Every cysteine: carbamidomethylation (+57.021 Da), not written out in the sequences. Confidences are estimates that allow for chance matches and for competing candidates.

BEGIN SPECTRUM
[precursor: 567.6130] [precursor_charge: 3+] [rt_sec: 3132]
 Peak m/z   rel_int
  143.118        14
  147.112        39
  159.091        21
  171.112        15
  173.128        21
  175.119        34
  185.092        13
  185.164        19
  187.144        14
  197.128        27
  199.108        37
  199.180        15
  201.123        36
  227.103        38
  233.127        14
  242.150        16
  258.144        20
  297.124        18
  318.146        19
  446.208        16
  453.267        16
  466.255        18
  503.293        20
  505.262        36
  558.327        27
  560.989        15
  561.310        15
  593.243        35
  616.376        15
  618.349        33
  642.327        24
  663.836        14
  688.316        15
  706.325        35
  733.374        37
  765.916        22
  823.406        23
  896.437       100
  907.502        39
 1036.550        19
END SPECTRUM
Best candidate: GAM(ox)GIM(ox)LVYDITQEK, probability 0.99
Formula: C73H121N17O25S2
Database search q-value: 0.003
Measured neutral mass: 1699.817 Da
Fragment annotation: 896.437 [y7], 147.112 [y1], 733.374 [y6], 505.262 [y4], 593.243 [b6], 706.325 [b7], 618.349 [y5], 642.327 [b7-CH4SO], 258.144 [y2-H2O], 318.146 [int M(ox)GI], 446.208 [b5], 688.316 [b7-H2O]

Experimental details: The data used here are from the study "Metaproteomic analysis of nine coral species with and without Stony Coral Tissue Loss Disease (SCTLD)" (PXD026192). Experimental condition: organism: Meandrina meandrites; material: coral nubbin (tissue with skeleton). Enzymatic digestion was performed using trypsin. Spectrometer: Orbitrap Fusion Lumos.